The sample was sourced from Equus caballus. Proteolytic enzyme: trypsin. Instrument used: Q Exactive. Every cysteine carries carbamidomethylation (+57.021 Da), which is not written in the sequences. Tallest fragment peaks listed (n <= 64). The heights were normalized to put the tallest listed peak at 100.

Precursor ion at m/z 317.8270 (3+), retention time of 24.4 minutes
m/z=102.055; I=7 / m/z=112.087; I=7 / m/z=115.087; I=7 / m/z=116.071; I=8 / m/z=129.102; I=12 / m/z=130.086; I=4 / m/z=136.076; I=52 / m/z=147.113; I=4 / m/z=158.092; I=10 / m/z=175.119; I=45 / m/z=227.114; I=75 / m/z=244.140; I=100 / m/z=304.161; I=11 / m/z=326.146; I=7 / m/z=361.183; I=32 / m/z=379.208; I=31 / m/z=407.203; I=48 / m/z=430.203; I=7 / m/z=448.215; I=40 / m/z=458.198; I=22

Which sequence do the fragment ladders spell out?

Charge 3+ and m/z 317.8270 put the neutral mass of the precursor at 950.459 Da.

Start at 19.018 (water plus a proton) and follow the y series from the C-terminus:
y1 175.119: +156.101 = R
y2 304.161: +129.042 = E
y3 361.183: +57.022 = G
y4 448.215: +87.032 = S
Whole peptide (MH+) minus the last y ion: 503.25 = a gap that this step does not resolve

b ladder, starting at 1.007 for a proton, read from the N-terminus:
b2 244.140: +243.133 = a gap consistent with D + K, or R + S
b3 407.203: +163.063 = Y

Joining the ladders at b 407.203 and y 448.215: 97.06 = P

Result: <gap 243.133>YPSGER, incomplete where a mass is shown.

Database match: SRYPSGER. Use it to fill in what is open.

243.133 Da is SR, whose residues add up to 243.133.
Total: 950.457 Da calculated, 950.459 Da from the precursor.

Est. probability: 0.99
Fragment assignments:
  102.055 E immonium
  112.087 R-17 immonium
  136.076 Y immonium
  158.092 y1-17
  175.119 y1
  227.114 b2-17
  244.140 b2
  304.161 y2
  361.183 y3
  379.208 a3
  407.203 b3
  430.203 y4-18
  448.215 y4